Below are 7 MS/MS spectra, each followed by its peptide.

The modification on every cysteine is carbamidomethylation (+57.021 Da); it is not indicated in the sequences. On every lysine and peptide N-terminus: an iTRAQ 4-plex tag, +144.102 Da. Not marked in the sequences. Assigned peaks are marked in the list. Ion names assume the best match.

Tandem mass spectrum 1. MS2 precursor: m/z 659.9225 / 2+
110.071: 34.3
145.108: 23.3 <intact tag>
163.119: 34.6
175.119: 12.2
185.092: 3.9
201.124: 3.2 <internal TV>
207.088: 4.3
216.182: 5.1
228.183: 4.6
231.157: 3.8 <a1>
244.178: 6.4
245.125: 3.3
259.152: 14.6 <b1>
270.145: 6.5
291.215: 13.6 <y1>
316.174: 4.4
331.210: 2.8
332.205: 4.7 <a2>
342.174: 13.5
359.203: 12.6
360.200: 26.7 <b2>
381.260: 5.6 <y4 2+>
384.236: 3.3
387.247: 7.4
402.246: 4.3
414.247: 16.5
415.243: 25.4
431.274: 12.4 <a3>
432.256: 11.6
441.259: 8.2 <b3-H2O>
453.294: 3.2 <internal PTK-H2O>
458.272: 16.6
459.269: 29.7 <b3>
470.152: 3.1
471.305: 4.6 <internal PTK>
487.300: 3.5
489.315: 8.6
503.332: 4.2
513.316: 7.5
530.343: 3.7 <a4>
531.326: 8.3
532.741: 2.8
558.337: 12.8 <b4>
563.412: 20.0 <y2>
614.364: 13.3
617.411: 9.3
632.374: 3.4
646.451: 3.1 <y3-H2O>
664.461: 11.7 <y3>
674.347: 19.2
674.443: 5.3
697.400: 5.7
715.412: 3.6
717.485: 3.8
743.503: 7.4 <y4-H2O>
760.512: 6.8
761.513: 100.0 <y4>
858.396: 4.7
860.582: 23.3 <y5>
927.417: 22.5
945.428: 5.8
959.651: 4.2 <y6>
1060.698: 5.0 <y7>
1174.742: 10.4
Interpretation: NTVVPTKK [99%]
Formula: C51[13C]9H107N14[15N]3O15
Calculated mass: 1317.8346 Da
Error: -3.1 ppm

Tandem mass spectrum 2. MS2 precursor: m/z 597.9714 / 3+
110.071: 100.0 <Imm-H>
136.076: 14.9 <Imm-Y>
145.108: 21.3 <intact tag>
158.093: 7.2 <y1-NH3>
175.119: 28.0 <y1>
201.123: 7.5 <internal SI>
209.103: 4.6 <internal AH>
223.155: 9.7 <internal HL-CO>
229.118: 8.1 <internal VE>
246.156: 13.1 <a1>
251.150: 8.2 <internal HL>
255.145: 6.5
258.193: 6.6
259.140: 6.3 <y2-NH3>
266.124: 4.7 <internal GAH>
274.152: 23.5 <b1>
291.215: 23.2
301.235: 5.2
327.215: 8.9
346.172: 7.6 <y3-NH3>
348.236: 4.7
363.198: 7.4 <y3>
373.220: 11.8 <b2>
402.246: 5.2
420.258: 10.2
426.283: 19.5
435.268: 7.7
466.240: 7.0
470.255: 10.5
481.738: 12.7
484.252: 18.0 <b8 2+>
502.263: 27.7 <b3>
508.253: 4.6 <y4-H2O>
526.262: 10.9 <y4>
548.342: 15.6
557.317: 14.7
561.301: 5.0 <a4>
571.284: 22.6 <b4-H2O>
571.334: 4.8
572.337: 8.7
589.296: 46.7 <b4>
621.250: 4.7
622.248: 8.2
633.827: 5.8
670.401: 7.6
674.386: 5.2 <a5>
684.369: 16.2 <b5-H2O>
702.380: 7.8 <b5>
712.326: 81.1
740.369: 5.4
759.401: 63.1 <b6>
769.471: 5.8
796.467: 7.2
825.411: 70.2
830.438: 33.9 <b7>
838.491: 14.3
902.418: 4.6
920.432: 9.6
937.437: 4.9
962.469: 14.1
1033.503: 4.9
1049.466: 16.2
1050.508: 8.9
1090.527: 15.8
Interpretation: EVESIGAHLNAYSTR at M+1 [90%]
Formula: C74[13C]3H123N22[15N]O26
Calculated mass: 1789.9081 Da

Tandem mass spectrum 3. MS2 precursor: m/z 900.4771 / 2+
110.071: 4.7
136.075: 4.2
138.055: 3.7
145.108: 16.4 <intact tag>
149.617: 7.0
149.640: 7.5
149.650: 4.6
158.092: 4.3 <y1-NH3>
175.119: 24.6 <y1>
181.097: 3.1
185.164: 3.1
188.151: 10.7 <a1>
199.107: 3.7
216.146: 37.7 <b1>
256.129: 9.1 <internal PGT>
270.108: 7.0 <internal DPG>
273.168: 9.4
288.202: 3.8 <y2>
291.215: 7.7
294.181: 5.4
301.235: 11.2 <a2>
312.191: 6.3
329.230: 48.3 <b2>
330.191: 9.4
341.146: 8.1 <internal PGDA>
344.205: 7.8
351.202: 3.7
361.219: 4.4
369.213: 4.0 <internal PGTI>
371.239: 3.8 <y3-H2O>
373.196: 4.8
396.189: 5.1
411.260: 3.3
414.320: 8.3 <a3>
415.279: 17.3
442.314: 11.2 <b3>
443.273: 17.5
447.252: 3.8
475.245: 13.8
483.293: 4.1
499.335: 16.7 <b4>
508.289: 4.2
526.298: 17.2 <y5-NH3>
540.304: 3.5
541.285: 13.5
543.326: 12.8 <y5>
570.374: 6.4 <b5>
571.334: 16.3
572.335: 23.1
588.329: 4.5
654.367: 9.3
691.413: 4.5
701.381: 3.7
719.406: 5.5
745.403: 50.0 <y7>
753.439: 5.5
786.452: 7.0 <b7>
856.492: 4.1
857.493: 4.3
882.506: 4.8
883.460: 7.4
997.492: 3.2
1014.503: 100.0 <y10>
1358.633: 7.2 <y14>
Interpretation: ALIGATDPGDAMPGTIR [99%]
Formula: C74[13C]3H130N21[15N]O25S
Calculated mass: 1798.9369 Da
Error: +1.5 ppm

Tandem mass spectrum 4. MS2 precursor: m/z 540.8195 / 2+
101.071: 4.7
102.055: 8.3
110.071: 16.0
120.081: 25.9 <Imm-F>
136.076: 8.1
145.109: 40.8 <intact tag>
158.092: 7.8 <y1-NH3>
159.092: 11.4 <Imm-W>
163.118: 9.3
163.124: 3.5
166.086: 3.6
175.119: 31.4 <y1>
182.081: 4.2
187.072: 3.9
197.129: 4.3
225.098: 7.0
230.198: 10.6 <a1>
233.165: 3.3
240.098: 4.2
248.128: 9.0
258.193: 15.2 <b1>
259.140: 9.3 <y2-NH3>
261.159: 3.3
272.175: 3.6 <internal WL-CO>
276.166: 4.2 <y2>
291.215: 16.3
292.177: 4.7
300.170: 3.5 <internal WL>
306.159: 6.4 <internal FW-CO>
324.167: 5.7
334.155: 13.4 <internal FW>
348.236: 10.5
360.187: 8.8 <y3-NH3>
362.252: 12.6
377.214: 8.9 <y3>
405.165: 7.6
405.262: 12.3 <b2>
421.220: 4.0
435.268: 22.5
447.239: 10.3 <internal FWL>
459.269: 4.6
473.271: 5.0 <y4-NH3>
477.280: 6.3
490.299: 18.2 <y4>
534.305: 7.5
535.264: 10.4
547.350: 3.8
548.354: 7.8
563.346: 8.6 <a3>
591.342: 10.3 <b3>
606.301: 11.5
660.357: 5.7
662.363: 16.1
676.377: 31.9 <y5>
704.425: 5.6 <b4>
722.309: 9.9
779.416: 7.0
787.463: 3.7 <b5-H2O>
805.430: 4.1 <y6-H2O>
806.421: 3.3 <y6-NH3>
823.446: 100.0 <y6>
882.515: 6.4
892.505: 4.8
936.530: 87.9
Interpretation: IFWLTTR [99%]
Formula: C50[13C]3H81N12[15N]O11
Calculated mass: 1079.6250 Da
Error: -0.5 ppm

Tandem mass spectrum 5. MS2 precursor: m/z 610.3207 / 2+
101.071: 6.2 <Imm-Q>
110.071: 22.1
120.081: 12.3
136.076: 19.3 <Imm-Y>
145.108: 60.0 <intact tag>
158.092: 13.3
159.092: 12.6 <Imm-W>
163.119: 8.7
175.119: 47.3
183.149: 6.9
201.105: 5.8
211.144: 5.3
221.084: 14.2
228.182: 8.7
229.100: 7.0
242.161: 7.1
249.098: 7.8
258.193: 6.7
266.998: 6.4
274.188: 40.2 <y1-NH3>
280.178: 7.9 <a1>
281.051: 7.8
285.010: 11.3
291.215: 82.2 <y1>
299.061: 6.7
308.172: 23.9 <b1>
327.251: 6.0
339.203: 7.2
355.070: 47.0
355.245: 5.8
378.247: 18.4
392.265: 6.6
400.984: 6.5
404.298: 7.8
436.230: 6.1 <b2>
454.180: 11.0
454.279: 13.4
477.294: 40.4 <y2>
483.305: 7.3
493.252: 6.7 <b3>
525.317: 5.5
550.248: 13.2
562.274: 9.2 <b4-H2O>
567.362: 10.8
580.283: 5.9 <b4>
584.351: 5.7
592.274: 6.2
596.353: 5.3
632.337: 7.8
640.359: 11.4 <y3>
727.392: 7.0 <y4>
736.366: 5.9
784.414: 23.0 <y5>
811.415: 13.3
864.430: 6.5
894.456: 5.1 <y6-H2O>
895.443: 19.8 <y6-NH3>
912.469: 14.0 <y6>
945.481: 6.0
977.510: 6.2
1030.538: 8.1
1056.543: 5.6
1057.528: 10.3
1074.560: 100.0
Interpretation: YQGSYWK [99%]
Formula: C53[13C]6H82N12[15N]2O14
Calculated mass: 1218.6277 Da
Error: -0.7 ppm

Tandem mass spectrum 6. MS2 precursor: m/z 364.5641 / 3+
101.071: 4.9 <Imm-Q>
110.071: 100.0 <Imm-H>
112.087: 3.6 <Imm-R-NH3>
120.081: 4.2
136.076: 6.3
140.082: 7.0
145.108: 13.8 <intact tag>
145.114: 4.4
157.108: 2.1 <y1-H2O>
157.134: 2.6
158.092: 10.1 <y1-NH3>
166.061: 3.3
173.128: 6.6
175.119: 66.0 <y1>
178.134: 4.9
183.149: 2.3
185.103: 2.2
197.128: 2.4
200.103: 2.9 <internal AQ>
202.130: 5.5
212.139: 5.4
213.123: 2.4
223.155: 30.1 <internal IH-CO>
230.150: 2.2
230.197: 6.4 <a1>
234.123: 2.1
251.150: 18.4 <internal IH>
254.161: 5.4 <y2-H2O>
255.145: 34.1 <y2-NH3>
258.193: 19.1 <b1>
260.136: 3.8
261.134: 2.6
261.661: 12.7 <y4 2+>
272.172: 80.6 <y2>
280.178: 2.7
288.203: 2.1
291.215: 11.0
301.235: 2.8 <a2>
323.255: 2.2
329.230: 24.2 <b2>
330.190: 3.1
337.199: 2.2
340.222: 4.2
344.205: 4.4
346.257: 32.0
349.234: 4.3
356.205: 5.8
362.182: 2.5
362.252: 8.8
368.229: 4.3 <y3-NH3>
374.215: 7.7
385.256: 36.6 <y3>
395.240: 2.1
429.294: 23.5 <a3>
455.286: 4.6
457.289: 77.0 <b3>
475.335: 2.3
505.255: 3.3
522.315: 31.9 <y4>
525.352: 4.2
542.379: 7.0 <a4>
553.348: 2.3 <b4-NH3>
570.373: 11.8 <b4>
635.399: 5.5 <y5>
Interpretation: LAQIHIPR [99%]
Formula: C47[13C]3H86N15[15N]O11
Calculated mass: 1090.6733 Da
Error: -2.6 ppm

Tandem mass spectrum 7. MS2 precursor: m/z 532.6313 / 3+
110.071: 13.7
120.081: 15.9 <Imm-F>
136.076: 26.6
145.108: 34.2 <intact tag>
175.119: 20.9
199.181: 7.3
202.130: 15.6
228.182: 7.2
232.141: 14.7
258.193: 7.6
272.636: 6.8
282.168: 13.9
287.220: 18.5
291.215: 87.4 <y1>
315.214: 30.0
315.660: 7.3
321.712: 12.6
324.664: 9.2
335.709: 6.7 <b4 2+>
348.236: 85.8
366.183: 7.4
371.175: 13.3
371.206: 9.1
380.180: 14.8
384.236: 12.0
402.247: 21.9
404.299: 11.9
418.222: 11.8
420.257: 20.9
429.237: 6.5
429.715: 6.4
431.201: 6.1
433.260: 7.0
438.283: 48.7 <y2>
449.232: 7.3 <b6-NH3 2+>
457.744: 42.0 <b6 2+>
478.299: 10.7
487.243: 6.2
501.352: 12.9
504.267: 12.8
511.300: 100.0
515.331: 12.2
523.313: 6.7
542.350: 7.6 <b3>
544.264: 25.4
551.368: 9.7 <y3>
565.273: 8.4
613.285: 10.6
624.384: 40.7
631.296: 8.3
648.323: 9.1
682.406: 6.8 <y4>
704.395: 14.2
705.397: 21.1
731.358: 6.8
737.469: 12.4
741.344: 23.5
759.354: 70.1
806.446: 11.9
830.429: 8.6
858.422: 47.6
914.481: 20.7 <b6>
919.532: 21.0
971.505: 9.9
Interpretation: RLQQEDMIFK [95%]
Formula: C65[13C]6H118N18[15N]2O19S
Calculated mass: 1594.8745 Da
Error: -1.5 ppm
Further peaks fit a co-eluting peptide: HFDSQVIIYGK/3 at m/z 532.30, with y2 348.236, b2 429.237, y3 511.300, b3 544.264, y4 624.384, b4 631.296, y5 737.469, b5 759.354, b6 858.422, b7 971.505

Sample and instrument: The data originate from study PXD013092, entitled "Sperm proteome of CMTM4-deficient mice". Organism: Mus musculus. Protease for the digest: trypsin. Instrument for these spectra: Q Exactive.